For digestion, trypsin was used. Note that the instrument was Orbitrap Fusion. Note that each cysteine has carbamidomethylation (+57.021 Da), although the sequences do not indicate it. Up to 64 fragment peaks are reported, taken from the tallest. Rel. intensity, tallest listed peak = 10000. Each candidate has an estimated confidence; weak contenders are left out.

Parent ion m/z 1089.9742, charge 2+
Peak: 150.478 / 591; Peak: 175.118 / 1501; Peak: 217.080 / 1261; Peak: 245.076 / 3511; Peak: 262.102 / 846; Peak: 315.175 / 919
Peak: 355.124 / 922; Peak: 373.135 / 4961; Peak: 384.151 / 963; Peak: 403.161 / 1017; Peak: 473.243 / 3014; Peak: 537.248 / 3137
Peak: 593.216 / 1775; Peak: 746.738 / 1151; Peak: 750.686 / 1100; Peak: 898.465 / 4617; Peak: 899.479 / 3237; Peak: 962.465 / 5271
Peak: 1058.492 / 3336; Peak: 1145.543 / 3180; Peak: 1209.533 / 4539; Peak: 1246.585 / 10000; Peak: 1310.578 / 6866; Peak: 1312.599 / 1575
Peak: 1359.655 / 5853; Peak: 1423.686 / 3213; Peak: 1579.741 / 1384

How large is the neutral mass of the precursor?
M = (m/z − 1.00728) × 2 = 2177.934 Da.

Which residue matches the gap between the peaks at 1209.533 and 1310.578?
Here the gap is 101.045, a match for threonine (T) with its residue mass of 101.048.

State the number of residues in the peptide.
Residues: 19.

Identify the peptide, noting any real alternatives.
#1 DEQYGYITSCPTNLGTGM[+15.9949]R 99%

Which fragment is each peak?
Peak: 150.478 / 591 ?; Peak: 175.118 / 1501 y1; Peak: 217.080 / 1261 a2; Peak: 245.076 / 3511 b2; Peak: 262.102 / 846 ?; Peak: 315.175 / 919 y3-CH4SO
Peak: 355.124 / 922 b3-H2O; Peak: 373.135 / 4961 b3; Peak: 384.151 / 963 int(YGY); Peak: 403.161 / 1017 ?; Peak: 473.243 / 3014 y5-CH4SO; Peak: 537.248 / 3137 y5
Peak: 593.216 / 1775 b5; Peak: 746.738 / 1151 ?; Peak: 750.686 / 1100 ?; Peak: 898.465 / 4617 y9-CH4SO; Peak: 899.479 / 3237 ?; Peak: 962.465 / 5271 y9
Peak: 1058.492 / 3336 ?; Peak: 1145.543 / 3180 ?; Peak: 1209.533 / 4539 y11; Peak: 1246.585 / 10000 y12-CH4SO; Peak: 1310.578 / 6866 y12; Peak: 1312.599 / 1575 ?
Peak: 1359.655 / 5853 y13-CH4SO; Peak: 1423.686 / 3213 ?; Peak: 1579.741 / 1384 y15-CH4SO

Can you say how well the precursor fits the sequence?
A theoretical m/z of 1089.9752 puts the error at -0.9 ppm.